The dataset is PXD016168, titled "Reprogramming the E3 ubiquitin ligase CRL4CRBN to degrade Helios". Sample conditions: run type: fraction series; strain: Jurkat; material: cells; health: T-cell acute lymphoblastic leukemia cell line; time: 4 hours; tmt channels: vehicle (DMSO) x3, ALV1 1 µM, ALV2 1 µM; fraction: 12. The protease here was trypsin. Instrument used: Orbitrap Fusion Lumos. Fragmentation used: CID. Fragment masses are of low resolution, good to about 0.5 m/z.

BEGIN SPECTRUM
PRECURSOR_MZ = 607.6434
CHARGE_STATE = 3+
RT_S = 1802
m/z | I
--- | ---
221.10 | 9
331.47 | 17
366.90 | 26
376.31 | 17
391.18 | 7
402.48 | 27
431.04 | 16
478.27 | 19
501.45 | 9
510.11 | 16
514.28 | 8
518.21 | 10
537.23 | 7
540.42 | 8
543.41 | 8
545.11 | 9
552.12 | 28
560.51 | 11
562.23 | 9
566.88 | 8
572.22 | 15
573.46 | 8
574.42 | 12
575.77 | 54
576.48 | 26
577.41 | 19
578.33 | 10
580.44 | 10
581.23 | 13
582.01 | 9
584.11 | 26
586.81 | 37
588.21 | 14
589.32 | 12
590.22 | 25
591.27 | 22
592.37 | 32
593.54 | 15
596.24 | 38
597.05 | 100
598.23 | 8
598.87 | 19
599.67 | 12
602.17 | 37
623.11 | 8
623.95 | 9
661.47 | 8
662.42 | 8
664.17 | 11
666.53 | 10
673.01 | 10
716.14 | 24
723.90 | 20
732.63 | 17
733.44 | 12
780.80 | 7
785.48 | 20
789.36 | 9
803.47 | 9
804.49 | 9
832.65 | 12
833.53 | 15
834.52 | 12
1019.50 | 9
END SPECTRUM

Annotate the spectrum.
y3 +SER: 391.18
y4 +S: 478.27
y7 +NLQ: 833.53
y9(2+) +GQ: 510.11
y11(2+) +AA: 581.23
b3 +[TMT6plex]-GNL: 514.28
b4 +M[Oxidation]: 661.47
b5 +A: 732.63
b6 +A: 803.47
b7(2+) +G: 431.04
b9(2+) +QN: 552.12
b12(2+) +LQS: 716.14
b6-H2O: 785.48

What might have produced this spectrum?
* [TMT6plex]-GNLM[Oxidation]AAGQNLQSSER - 0.99

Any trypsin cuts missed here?
No, none.

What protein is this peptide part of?
PAX-interacting protein 1 (PAXIP1, Q6ZW49), residues 310 to 324.

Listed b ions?
b3, b4, b5, b6, b7, b9 and b12.

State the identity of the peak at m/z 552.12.
The ion b9(2+) gives the peak at m/z 552.12; it corresponds to the first 9 residues (GNLMAAGQN), charge 2+.